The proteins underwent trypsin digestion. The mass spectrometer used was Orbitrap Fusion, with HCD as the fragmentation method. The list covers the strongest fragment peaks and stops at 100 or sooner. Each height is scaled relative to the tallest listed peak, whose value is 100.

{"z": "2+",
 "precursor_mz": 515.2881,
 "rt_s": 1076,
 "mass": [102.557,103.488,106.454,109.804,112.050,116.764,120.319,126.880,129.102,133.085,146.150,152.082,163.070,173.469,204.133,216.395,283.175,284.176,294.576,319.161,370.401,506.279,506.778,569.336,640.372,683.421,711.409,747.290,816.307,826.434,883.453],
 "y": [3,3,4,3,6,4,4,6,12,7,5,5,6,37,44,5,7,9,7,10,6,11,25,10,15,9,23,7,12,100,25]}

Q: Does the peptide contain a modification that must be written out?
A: No, none.

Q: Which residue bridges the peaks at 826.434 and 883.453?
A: That is a gap of 57.019, so it matches glycine (G) (residue mass 57.021).

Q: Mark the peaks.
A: 204.133 -> y2, 319.161 -> y3, 569.336 -> b5, 640.372 -> b6, 711.409 -> b7, 826.434 -> b8, 883.453 -> b9, 129.102 -> y1-H2O, 506.279 -> p-H2O^2+

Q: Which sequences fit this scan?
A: RLEGLAADGK
Confidence: 0.99

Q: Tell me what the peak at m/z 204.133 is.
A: mz=204.133; ion=y2; description=the last 2 residues (GK), charge 1+

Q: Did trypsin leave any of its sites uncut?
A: Missed after R1; count 1.